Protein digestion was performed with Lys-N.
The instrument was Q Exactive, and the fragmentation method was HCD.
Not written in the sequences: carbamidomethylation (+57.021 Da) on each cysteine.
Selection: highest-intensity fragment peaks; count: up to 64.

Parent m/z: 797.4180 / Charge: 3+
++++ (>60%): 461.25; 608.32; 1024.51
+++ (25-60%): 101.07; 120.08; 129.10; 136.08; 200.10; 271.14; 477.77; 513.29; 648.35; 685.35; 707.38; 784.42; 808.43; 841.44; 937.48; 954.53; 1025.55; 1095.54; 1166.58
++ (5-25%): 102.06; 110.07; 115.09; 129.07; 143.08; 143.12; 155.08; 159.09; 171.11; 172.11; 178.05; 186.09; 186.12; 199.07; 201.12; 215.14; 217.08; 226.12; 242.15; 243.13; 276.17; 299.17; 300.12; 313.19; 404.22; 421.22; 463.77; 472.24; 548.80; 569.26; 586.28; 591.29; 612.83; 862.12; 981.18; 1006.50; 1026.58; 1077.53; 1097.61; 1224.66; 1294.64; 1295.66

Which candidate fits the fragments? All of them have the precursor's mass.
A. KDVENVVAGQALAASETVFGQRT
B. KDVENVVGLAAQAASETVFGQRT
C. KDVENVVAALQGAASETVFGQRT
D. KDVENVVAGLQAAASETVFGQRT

It is B, KDVENVVGLAAQAASETVFGQRT. Matched b and y ions stand at 17 for A, 24 for B, 17 for C and 19 for D.

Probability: 99%
Peaks accounted for: 101.07 Imm-Q, 102.06 y1-H2O, 115.09 int AA-CO, 120.08 Imm-F, 143.08 int AA, 143.12 int GL-CO, 171.11 int GL, 172.11 int AQ-CO, 186.09 int GQ, 199.07 int SE-H2O, 200.10 int AQ, 201.12 int TV, 217.08 int SE, 226.12 b2-H2O, 242.15 int GLA, 271.14 int AAQ, 276.17 y2, 313.19 int NVV, 404.22 y3, 421.22 b8^2, 461.25 y4, 472.24 b4, 477.77 b9^2, 513.29 b10^2, 548.80 b11^2, 569.26 b5-NH3, 586.28 b5, 591.29 y5-NH3, 608.32 y5, 612.83 b12^2, 648.35 b13^2, 685.35 b6, 707.38 y6, 784.42 b7, 808.43 y7, 841.44 b8, 937.48 y8, 954.53 b9, 1006.50 y9-H2O, 1024.51 y9, 1077.53 y10-H2O, 1095.54 y10, 1166.58 y11, 1224.66 b12, 1294.64 y12